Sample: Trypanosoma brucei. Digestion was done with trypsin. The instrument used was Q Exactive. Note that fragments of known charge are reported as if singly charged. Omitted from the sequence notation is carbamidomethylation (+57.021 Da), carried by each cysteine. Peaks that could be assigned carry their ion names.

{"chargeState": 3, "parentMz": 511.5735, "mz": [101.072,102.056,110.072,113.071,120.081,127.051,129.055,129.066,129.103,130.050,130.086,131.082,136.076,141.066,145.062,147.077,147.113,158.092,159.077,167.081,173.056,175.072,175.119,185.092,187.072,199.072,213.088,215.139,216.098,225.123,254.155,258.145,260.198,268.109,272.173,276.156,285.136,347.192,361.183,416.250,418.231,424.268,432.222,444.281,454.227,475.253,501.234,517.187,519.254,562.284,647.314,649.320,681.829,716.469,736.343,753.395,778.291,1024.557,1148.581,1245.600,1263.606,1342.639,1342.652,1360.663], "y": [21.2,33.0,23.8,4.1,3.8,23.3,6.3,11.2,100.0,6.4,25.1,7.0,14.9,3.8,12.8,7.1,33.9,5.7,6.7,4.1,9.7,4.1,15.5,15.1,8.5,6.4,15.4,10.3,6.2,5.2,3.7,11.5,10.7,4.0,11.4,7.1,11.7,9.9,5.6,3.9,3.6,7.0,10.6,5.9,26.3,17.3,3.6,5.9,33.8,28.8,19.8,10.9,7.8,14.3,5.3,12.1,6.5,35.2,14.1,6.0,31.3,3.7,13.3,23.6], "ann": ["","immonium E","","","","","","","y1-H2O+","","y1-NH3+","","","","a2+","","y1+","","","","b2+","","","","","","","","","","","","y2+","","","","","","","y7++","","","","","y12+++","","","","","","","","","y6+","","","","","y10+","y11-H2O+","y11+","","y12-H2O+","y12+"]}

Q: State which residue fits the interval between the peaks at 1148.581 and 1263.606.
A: The difference is 115.025, which corresponds to aspartate (D), residue mass 115.027.

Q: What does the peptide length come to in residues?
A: It has 14 residues.

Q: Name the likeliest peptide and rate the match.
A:
* GDPDSDDDAKKELK [0.99]